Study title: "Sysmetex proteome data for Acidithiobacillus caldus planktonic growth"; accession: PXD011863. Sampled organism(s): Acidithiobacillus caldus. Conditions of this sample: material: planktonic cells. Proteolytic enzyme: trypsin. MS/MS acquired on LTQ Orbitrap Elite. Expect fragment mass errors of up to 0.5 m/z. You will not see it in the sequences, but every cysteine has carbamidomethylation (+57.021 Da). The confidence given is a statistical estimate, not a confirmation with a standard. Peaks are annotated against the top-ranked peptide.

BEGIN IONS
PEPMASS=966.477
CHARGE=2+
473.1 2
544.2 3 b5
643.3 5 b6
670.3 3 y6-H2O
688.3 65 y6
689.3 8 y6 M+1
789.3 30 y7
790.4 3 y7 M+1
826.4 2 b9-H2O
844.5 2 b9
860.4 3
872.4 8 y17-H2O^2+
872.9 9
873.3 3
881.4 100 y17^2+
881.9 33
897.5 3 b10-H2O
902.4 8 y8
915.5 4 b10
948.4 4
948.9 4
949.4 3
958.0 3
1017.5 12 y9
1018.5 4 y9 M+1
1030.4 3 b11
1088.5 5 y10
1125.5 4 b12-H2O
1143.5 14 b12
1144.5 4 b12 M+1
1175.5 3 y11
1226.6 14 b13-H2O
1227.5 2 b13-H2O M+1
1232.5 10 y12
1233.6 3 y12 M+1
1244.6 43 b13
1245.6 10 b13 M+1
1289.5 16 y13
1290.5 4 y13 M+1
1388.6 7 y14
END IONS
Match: AVPEFVGGSADLTPSNNTR
Estimated confidence: 0.99
Other contenders: none found
Cleavages seen: 10 of 18; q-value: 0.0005; Measured neutral mass: 1930.939 Da